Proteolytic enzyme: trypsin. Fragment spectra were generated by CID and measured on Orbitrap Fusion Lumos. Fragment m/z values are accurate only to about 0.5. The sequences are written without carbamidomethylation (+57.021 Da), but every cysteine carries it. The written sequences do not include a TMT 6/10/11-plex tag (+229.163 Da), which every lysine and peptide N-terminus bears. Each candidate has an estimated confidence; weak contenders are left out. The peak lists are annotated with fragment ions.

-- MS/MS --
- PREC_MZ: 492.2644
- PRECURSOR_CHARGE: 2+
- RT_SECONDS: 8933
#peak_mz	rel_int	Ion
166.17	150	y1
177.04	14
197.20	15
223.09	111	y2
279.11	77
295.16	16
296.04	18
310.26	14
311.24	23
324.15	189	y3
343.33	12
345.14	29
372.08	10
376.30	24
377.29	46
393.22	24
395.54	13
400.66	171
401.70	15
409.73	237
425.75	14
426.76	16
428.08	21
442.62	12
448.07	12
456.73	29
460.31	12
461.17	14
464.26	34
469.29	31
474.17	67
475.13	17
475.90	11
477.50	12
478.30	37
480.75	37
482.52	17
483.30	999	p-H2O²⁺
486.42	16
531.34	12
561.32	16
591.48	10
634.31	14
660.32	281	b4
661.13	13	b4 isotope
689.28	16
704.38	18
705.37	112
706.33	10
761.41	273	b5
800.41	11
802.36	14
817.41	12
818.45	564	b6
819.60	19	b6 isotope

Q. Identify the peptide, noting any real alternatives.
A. LSTETGF (0.90)

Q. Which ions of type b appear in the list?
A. b4, b5 and b6.

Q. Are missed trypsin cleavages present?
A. Zero missed sites.

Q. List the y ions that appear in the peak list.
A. y1, y2 and y3.

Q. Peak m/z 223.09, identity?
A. That peak, m/z 223.09, is y2: the last 2 residues (GF), charge 1+.